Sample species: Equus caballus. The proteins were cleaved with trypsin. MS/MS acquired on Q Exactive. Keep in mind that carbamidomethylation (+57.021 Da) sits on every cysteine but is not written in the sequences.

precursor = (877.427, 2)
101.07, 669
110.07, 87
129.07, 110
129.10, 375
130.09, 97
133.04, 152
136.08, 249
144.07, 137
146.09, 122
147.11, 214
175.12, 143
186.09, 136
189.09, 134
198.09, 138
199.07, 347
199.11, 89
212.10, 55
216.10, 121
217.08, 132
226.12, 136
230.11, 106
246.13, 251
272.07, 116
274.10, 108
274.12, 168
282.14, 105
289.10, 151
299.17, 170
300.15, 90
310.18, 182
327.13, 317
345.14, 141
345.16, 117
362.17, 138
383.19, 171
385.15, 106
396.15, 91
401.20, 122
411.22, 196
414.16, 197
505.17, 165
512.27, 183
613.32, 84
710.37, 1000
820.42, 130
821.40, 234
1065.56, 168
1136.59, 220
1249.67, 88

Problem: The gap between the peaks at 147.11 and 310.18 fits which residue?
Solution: The match is tyrosine (Y): gap 163.07, residue mass 163.06.

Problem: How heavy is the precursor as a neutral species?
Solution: With 1.00728 as the proton mass, (m/z − 1.00728) × 2 = 1752.839 Da.

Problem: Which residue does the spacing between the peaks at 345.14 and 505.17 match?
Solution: The interval measures 160.03 and matches cysteine (C) with carbamidomethylation, residue mass 160.03.

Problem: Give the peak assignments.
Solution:
* 710.37 = y6
* 101.07 = imm(Q)
* 129.10 = y1-H2O
* 199.07 = b2-H2O
* 327.13 = b3-H2O
* 246.13 = int(CL-CO)
* 136.08 = imm(Y)
* 821.40 = y7-NH3
* 1136.59 = y10
* 147.11 = y1
* 411.22 = y3
* 512.27 = y4
* 310.18 = y2
* 299.17 = int(LAN)
* 1065.56 = y9
* 274.12 = int(CL)
* 505.17 = b4
* 133.04 = imm(C(cam))
* 289.10 = int(QC)
* 345.14 = b3
* 226.12 = int(QP)
* 186.09 = int(AN)
* 189.09 = a2
* 217.08 = b2
* 820.42 = y7-H2O
* 401.20 = int(PTTT)
* 345.16 = int(CLA)
* 230.11 = int(TQ)
* 282.14 = int(PTT-H2O)
* 130.09 = y1-NH3
* 300.15 = int(PTT)
* 199.11 = int(PT)
* 1249.67 = y11
* 613.32 = y5
* 212.10 = int(TQ-H2O)

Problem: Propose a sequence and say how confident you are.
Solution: {"DTQCLANLQPTTTYK": "secure, 99%"}